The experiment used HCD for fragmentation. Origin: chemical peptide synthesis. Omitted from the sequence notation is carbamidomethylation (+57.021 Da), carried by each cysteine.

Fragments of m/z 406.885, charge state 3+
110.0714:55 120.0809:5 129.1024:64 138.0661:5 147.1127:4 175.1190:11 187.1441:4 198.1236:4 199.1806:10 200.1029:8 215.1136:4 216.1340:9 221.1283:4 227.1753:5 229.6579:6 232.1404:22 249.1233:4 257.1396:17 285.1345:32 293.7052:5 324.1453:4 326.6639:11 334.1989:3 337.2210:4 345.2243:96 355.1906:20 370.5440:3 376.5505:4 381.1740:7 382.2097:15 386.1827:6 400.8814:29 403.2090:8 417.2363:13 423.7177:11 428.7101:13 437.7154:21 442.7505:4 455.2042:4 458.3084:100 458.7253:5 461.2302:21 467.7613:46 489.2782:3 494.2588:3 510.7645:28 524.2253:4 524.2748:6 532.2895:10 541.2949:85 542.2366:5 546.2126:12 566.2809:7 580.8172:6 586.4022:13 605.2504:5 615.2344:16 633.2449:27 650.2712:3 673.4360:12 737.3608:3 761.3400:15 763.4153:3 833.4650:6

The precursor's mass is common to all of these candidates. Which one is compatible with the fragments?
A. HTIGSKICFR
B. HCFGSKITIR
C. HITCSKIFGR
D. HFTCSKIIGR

Choose D, HFTCSKIIGR. b and y ions with a match: 2 for A, 2 for B, 4 for C and 21 for D.

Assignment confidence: 99%
Fragment annotation:
- 110.0714: immonium H
- 120.0809: immonium F
- 175.1190: y1
- 198.1236: internal SK-H2O
- 199.1806: internal II-CO
- 215.1136: y2-NH3
- 216.1340: internal SK
- 221.1283: internal FT-CO
- 227.1753: internal II
- 229.6579: y4++
- 232.1404: y2
- 249.1233: internal FT
- 257.1396: a2
- 285.1345: b2
- 293.7052: y5++
- 337.2210: y6++
- 345.2243: y3
- 381.1740: b6++
- 386.1827: b3
- 400.8814: precursor-H2O+++
- 417.2363: y7++
- 428.7101: b7-H2O++
- 437.7154: b7++
- 458.3084: y4
- 467.7613: y8++
- 494.2588: b8++
- 532.2895: y9-H2O++
- 541.2949: y9++
- 546.2126: b4
- 586.4022: y5
- 605.2504: a5
- 615.2344: b5-H2O
- 633.2449: b5
- 673.4360: y6
- 761.3400: b6
- 833.4650: y7